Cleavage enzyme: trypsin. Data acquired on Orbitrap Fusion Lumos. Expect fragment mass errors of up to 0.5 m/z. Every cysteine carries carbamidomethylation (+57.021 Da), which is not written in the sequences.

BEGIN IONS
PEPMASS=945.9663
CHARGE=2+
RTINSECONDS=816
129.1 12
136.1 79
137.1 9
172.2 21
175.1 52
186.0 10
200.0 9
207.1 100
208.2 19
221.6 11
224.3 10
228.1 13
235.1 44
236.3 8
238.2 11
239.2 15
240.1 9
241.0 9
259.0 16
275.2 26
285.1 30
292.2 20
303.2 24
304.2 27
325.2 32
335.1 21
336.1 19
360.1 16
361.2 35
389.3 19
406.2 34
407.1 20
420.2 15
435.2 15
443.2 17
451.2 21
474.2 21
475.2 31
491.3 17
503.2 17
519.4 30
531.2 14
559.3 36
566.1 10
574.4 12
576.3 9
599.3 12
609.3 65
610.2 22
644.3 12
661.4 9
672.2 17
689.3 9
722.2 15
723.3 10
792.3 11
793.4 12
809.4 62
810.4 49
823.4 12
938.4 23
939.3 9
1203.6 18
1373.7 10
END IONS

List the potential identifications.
{"AYGNLGLTYESLGTFER": "almost certain, 99%"}

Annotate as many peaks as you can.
{"175.1": "y1", "304.2": "y2", "451.2": "y3", "609.3": "y5", "809.4": "y7", "938.4": "y8", "235.1": "b2", "292.2": "b3", "406.2": "b4", "519.4": "b5", "576.3": "b6", "689.3": "b7", "389.3": "b4-NH3", "559.3": "b6-NH3", "207.1": "a2", "491.3": "a5", "661.4": "a7", "136.1": "imm Y", "610.2": "y5 isotope", "939.3": "y8 isotope"}